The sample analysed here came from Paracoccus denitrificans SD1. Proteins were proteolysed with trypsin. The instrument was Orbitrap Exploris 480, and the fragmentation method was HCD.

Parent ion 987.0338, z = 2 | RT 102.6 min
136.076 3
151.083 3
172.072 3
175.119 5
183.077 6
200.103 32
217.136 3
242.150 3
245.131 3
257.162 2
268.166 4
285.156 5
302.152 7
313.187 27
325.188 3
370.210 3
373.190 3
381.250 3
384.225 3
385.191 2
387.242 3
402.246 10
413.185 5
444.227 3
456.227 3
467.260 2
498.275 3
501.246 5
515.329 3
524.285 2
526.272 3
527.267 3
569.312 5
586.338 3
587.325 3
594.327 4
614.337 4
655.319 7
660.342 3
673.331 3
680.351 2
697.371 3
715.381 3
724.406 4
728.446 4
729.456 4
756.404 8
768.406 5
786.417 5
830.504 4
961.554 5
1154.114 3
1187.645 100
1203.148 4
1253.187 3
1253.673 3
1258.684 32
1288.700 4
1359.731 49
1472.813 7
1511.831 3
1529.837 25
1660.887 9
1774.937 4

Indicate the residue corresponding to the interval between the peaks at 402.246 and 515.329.
The spacing comes out at 113.083. That corresponds to leucine or isoleucine (L/I), residue mass 113.084.

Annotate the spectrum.
y1 at 175.119; y4 at 402.246; y5 at 515.329; y7 at 729.456; y8 at 830.504; y9 at 961.554; y11 at 1187.645; y11(2+) at 594.327; y12 at 1258.684; y13 at 1359.731; y14 at 1472.813; y15 at 1529.837; y16 at 1660.887; b2 at 200.103; b3 at 313.187; b4 at 444.227; b5 at 501.246; b6 at 614.337; b7 at 715.381; b8 at 786.417; y15-18 at 1511.831; b2-17 at 183.077; b7-18 at 697.371; b8-18 at 768.406; a6 at 586.338; internal-LM-28 at 217.136; internal-QL at 242.150; internal-LM at 245.131; internal-LMG at 302.152; internal-QLM at 373.190

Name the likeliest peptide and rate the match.
AQLMGLTAPEMTTLIGGLR (99%)

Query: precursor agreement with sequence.
Calculated m/z: 987.0316; error: +2.3 ppm.